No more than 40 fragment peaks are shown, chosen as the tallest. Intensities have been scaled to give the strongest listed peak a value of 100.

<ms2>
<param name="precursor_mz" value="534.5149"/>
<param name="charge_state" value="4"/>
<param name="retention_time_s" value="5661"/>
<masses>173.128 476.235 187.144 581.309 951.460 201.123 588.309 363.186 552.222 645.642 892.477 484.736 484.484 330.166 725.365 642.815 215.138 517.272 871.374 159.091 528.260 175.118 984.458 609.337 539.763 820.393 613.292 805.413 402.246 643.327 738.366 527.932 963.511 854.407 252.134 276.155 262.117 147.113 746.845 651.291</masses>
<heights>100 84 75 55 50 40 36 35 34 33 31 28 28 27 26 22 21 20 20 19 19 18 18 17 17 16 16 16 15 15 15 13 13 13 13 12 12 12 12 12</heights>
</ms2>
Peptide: SLPGMEHVYGIPEHADNLR, firm, 99%
Mods: none; Theoretical neutral mass: 2134.0266 Da; Error: +1.8 ppm; Backbone bonds with an ion: 10 of 18; Protein match: Neutral alpha-glucosidase AB (GANAB, Q14697); Observed mass: 2134.030 Da; Order not fixed by the main ion series: S1-L2, G4-V8, Y9-I11, N17-L18
Peaks accounted for: 173.128 a2 | 175.118 y1 | 201.123 b2 | 363.186 y6++ | 402.246 y3 | 476.235 y8++ | 484.484 y17++++ | 484.736 y17++++ iso1 | 517.272 y4 | 552.222 internal-PGMEH | 588.309 y5 | 613.292 y16+++ | 642.815 y11++ | 645.642 y17+++ | 651.291 internal-PGMEHV | 725.365 y6 | 854.407 y7 | 951.460 y8

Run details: Sampled organism(s): Homo sapiens. The sample: strain: K562; treatment: none (nuclear proteome); extract: nuclear extract, FASP digest; method: label-free, SAX fractionation; fraction: SAX pH 5. Fragmentation was done with HCD.